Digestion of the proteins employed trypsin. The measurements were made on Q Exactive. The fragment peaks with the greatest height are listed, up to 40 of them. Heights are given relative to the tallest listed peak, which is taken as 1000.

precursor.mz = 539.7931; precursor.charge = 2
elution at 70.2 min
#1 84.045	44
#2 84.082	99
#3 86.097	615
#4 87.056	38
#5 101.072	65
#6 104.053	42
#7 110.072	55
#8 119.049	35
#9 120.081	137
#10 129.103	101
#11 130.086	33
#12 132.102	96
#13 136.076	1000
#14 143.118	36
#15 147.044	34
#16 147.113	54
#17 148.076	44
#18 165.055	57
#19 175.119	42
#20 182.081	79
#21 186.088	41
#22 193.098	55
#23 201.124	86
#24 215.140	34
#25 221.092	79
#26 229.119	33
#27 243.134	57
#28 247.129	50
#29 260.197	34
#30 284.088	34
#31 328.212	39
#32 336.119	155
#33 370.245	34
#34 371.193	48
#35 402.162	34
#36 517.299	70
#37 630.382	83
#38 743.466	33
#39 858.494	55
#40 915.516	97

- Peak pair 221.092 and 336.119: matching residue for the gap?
  gap=115.027; residue=aspartate (D); residue mass=115.027

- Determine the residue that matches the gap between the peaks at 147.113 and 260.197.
  Subtraction gives 113.084, which matches the residue mass of leucine or isoleucine (L/I) (113.084).

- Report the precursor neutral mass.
  In daltons, 1077.572, from (m/z − 1.00728) × 2.

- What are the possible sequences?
  YGDLLEQLK
ID confidence: 0.99

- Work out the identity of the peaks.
  y1 = 147.113, y2 = 260.197, y4 = 517.299, y5 = 630.382, y6 = 743.466, y7 = 858.494, y8 = 915.516, b2 = 221.092, b3 = 336.119, y1-H2O = 129.103, y1-NH3 = 130.086, y3-H2O = 370.245, a2 = 193.098, internal DL-CO = 201.124, internal LE-CO = 215.140, internal DL = 229.119, internal LE = 243.134, internal LEQ = 371.193, imm E-H2O = 84.045, imm K-NH3 = 84.082, imm L/I = 86.097, imm Q = 101.072, imm Y = 136.076